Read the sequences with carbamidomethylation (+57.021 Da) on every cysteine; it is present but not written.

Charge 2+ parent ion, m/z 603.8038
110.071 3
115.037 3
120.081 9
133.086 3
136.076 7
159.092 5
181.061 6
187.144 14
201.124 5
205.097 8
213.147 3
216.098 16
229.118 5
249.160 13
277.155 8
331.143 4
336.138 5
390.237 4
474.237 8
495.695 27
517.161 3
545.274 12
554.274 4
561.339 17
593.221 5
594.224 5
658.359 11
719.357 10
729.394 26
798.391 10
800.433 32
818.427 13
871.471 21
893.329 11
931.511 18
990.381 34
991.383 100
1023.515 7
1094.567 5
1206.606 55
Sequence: FGMAAALAGTMR(+10.01)
Match confidence: very strong
Also possible: none
Formula: C45[13C]6H85N11[15N]4O14S2; Error: +0.5 ppm; Bond coverage: 7 of 11; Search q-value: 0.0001; Protein match: Very long-chain specific acyl-CoA dehydrogenase, mitochondrial (ACADVL, P49748); Organism: Homo sapiens; Order taken from the database: F1-G2, G9-R12
Identified fragments:
110.071 3 unassigned
115.037 3 unassigned
120.081 9 immonium F
133.086 3 unassigned
136.076 7 unassigned
159.092 5 unassigned
181.061 6 unassigned
187.144 14 unassigned
201.124 5 unassigned
205.097 8 b2
213.147 3 unassigned
216.098 16 unassigned
229.118 5 unassigned
249.160 13 unassigned
277.155 8 unassigned
331.143 4 internal GMAA
336.138 5 b3
390.237 4 unassigned
474.237 8 y4
495.695 27 unassigned
517.161 3 unassigned
545.274 12 y5
554.274 4 unassigned
561.339 17 unassigned
593.221 5 unassigned
594.224 5 unassigned
658.359 11 y6
719.357 10 unassigned
729.394 26 y7
798.391 10 unassigned
800.433 32 y8
818.427 13 unassigned
871.471 21 y9
893.329 11 unassigned
931.511 18 unassigned
990.381 34 unassigned
991.383 100 unassigned
1023.515 7 unassigned
1094.567 5 unassigned
1206.606 55 p

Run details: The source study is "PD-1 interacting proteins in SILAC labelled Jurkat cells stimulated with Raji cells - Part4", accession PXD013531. Organism(s): Homo sapiens. Conditions of this sample: strain: Jurkat T cells with heavy-labelled Raji B cells; material: PD-1-OST affinity-purified complexes from cell lysate; extract: Strep-Tactin affinity purification. enzyme=trypsin. Instrument = Orbitrap Fusion Lumos. Fragment peaks have been charge-reduced to 1+ wherever their charge could be determined.